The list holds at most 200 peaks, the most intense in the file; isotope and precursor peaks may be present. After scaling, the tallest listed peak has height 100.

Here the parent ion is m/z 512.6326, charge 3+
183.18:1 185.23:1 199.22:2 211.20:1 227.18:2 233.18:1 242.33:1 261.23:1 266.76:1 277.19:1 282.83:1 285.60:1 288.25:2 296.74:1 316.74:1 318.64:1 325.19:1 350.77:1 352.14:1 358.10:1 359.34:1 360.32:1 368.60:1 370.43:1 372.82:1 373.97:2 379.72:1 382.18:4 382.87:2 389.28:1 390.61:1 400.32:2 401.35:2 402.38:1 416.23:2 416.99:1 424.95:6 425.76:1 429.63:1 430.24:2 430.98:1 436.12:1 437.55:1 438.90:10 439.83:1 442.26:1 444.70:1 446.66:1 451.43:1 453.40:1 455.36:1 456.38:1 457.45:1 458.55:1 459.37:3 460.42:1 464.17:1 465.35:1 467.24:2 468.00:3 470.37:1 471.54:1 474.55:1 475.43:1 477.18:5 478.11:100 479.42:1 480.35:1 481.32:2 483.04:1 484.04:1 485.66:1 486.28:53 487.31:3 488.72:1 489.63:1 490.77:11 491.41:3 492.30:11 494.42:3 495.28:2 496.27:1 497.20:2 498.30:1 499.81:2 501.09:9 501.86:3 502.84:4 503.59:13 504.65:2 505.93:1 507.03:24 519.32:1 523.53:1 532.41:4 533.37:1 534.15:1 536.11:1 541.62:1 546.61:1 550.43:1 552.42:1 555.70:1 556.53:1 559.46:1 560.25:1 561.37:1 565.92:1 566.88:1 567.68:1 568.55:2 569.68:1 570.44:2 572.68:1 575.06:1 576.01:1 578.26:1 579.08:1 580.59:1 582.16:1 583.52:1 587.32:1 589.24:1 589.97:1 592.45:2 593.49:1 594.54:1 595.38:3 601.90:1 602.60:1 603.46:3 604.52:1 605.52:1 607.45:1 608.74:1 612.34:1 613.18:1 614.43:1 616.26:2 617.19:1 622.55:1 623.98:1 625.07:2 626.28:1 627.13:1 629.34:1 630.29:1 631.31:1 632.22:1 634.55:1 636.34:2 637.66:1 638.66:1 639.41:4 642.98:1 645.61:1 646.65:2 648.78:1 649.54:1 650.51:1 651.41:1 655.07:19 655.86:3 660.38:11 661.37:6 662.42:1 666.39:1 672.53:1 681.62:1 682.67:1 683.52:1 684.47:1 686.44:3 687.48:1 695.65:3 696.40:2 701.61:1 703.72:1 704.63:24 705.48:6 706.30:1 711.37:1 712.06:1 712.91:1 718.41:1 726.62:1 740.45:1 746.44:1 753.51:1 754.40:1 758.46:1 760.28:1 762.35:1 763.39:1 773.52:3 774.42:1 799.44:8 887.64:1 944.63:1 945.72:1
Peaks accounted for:
401.35 y(3)+
532.41 y(4)+
603.46 y(5)+
660.38 y(6)+
773.52 y(7)+
655.07 y(13)++
704.63 y(14)++
382.18 b(8)++
438.90 b(9)++
502.84 b(11)++
507.03 parent-H2O+++
402.38 y(3)+ isotope
533.37 y(4)+ isotope
604.52 y(5)+ isotope
661.37 y(6)+ isotope
774.42 y(7)+ isotope
Call: KVGLGHGNLGAMLLR
Confidence: 0.99
PTMs: none | Chemical formula: C67H118N22O17S | Calculated mass: 1534.8766 Da | Error: -0.4 ppm | Protein: GGGtGRT protein (B2M23_11425, A0AAC9W3C5)

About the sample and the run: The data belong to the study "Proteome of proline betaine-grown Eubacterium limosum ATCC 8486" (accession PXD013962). Source organism: Eubacterium limosum. Recorded for this sample: strain: ATCC 8486; material: cells; medium: defined medium with 50 mM proline betaine; treatment: growth substrate proline betaine. The proteins underwent trypsin digestion. Note that the instrument was Orbitrap Fusion. Fragment masses are of low resolution, good to about 0.5 m/z.